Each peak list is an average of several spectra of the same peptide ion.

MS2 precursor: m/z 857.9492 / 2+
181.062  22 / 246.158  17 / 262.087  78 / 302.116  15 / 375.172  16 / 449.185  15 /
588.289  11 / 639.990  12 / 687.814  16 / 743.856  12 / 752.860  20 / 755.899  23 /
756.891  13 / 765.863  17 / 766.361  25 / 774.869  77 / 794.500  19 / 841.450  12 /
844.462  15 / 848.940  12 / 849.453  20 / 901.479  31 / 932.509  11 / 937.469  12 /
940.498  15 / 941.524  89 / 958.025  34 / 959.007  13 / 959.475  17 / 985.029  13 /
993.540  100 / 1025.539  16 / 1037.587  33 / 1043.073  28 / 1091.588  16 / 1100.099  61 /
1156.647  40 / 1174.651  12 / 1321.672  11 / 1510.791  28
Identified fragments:
1025.539 y10
302.116 b2 +DW
449.185 b3 +F
937.469 y9-NH3
848.940 prec-H2O^2
849.453 prec-NH3^2
Sequences that fit:
* DWFLKAAGDEKHVAK (confidence 60%)

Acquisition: The sample was sourced from Escherichia coli. Which fragmentation method? HCD.